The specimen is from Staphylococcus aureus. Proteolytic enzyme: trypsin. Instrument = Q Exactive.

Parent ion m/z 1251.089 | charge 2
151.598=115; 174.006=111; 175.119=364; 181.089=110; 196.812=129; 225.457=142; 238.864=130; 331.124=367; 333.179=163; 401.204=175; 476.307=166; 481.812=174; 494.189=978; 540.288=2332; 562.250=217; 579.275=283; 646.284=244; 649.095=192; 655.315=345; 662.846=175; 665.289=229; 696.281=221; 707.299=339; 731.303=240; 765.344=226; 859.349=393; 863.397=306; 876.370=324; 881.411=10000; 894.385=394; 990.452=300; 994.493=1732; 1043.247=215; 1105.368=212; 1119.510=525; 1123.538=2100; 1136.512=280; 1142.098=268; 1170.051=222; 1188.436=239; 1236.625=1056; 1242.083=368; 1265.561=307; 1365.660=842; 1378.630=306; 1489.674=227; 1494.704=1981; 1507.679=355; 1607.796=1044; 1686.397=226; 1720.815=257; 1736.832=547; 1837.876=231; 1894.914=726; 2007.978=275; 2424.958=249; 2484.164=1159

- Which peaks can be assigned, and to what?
  175.119	y1
331.124	internal TND
401.204	internal LGTE
494.189	b4
540.288	y4
646.284	b6-H2O
655.315	y5
707.299	internal PEDHLD
765.344	b7
863.397	y7-H2O
876.370	b8-H2O
881.411	y7
894.385	b8
990.452	b9-NH3
994.493	y8
1123.538	y9
1136.512	b10
1236.625	y10
1242.083	precursor-H2O^2+
1265.561	b11
1365.660	y11
1378.630	b12
1489.674	b13-H2O
1494.704	y12
1507.679	b13
1607.796	y13
1736.832	y14
1837.876	y15
1894.914	y16
2007.978	y17

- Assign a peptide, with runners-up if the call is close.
  * YTNDLGTEIEEIEIPEDHLDR | 0.99

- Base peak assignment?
  The identity of the m/z 881.411 peak is y7: the last 7 residues (PEDHLDR), charge 1+.

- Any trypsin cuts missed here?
  None were missed.

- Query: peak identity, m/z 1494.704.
  Ion: y12. m/z: 1494.704. Corresponds to the last 12 residues (EEIEIPEDHLDR), charge 1+.

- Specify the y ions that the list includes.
  y1, y4, y5, y7, y8, y9, y10, y11, y12, y13, y14, y15, y16 and y17.